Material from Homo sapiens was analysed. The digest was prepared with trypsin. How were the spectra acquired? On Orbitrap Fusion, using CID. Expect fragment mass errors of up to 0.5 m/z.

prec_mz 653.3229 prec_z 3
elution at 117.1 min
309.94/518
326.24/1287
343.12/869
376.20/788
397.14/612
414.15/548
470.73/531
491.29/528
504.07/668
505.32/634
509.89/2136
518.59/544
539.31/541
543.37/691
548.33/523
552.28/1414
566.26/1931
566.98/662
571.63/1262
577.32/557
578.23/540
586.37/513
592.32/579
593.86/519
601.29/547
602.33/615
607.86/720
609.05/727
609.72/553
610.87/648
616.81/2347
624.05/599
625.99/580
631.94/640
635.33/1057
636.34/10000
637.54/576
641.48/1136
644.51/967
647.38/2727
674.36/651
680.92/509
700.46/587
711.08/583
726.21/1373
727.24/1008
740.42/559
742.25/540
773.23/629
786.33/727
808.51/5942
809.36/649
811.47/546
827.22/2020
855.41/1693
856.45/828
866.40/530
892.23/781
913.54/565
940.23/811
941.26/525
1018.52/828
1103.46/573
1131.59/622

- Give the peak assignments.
  * 647.38 = prec-H2O^3+
* 616.81 = b9^2+
* 509.89 = b7^2+
* 827.22 = y6
* 566.26 = b8^2+
* 855.41 = b6
* 552.28 = y8^2+
* 726.21 = y5
* 343.12 = b4^2+
* 856.45 = b6 M+1
* 1018.52 = b7
* 940.23 = y7
* 674.36 = b10^2+
* 1131.59 = b8
* 1103.46 = y8
* 470.73 = y7^2+
* 941.26 = y7 M+1

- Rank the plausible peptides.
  {"[TMT6plex]-VNEIGIYLTDC[Carbamidomethyl]M[Oxidation]ER": 0.99}

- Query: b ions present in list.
  b4, b6, b7, b8, b9 and b10.

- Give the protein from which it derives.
  Ectonucleoside triphosphate diphosphohydrolase 1 (ENTPD1, P49961), residues 98 to 111.

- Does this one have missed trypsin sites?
  Missed sites: 0.

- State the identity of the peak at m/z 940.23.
  m/z: 940.23 | Ion: y7 | Description: the last 7 residues (LTDCMER), charge 1+